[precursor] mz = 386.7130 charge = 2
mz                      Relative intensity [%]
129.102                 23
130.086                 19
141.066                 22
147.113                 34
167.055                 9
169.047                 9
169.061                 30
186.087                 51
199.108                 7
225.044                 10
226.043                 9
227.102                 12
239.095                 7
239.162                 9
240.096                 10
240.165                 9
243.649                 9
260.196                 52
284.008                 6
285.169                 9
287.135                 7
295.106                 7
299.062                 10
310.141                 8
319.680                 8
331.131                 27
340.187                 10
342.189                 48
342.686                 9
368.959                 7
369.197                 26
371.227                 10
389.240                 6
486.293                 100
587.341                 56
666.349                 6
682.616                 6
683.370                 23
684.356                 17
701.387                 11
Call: ANTPELK
ID confidence: 99%
Not ruled out: none found
Modified residues: none
Chemical formula: C33H57N9O12
Bond coverage: 6 of 6
From protein: Protein ECT2 (ECT2, Q9H8V3)
Precursor neutral mass: 771.411 Da
Order not shown by the fragments: none
Ion assignments:
486.293,y4
587.341,y5
260.196,y2
186.087,b2
342.189,y6-H2O 2+
147.113,y1
169.061,b2-NH3
129.102,y1-H2O
683.370,y6-H2O
130.086,y1-NH3
684.356,y6-NH3
227.102,internal PE
701.387,y6
340.187,internal PEL
371.227,y3-H2O
243.649,y4 2+
285.169,y5-H2O 2+
342.686,y6-NH3 2+
199.108,internal TP
287.135,b3
389.240,y3

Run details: The material is from Homo sapiens. Enzymatic digestion was performed using trypsin. Ion dissociation was performed by HCD.